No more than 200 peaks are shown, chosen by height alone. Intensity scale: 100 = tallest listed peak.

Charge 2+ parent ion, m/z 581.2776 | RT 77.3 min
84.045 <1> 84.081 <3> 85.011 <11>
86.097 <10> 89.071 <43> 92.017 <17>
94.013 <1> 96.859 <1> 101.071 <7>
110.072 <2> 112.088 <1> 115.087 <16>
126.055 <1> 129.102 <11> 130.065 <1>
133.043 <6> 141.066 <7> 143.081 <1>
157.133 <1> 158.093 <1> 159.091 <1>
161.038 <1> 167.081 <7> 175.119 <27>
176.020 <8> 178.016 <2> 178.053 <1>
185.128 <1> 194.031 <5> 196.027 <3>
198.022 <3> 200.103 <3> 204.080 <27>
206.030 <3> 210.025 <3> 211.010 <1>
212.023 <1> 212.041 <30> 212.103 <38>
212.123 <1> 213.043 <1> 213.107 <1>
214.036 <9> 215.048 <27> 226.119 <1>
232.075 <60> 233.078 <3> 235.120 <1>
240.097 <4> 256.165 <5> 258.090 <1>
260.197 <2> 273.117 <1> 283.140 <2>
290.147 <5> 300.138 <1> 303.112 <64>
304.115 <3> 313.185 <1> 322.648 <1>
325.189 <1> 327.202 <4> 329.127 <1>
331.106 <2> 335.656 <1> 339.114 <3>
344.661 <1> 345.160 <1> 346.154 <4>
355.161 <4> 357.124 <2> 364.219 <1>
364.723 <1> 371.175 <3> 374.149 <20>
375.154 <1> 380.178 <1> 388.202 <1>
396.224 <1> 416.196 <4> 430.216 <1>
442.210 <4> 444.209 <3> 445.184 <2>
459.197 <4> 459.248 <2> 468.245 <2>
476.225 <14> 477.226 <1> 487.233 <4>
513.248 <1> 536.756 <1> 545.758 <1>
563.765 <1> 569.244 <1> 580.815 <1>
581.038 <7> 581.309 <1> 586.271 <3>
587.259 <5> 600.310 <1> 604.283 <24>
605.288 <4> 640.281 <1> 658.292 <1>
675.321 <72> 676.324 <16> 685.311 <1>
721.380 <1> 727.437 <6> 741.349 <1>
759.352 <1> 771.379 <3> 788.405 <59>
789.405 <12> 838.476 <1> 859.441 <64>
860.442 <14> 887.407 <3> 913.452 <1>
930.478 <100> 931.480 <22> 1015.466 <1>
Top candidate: AC[+57.0215]AALAQWDR
Conf.: 0.99
Mods: carbamidomethylation on C2; Molecular formula: C49H76N16O15S; Intensity explained: 69%; Bond coverage: 9 of 9; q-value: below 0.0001; Taxon: Pseudomonas aeruginosa; Measured neutral mass: 1160.541 Da; Residues the ladder does not order: none
Assigned peaks:
84.045 imm. Q-NH3
86.097 imm. L/I
101.071 imm. Q
112.088 imm. R-NH3
115.087 internal AA-CO
133.043 imm. C(cam)
143.081 internal AA
157.133 internal AL-CO
158.093 y1-NH3+
159.091 imm. W
175.119 y1+
185.128 internal AL
200.103 internal AQ
204.080 a2+
232.075 b2+
233.078 b2+ 13C
256.165 internal AAL
273.117 y2-NH3+
290.147 y2+
303.112 b3+
304.115 b3+ 13C
313.185 internal LAQ
327.202 internal AALA
346.154 a4+
374.149 b4+
375.154 b4+ 13C
416.196 internal C[+57.0215]AAL
459.197 y3-NH3+
476.225 y3+
477.226 y3+ 13C
487.233 b5+
536.756 y9-H2O++
545.758 y9++
586.271 y4-H2O+
587.259 y4-NH3+
604.283 y4+
605.288 y4+ 13C
658.292 y5-NH3+
675.321 y5+
676.324 y5+ 13C
771.379 y6-NH3+
788.405 y6+
789.405 y6+ 13C
859.441 y7+
860.442 y7+ 13C
913.452 y8-NH3+
930.478 y8+
931.480 y8+ 13C
Probably co-isolated: GASHPHTAQQPQELKI, charge 3, m/z 581.30; its peaks: y2+ 260.197, y6+ 727.437, b8+ 759.352, b9+ 887.407, b10+ 1015.466

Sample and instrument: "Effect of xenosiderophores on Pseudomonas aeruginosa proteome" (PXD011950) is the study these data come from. The sample was sourced from Pseudomonas aeruginosa PAO1. Experimental condition: strain: PAO1; material: cell lysate; medium: iron-starvation medium. Digestion enzyme: trypsin. Instrument for these spectra: Q Exactive.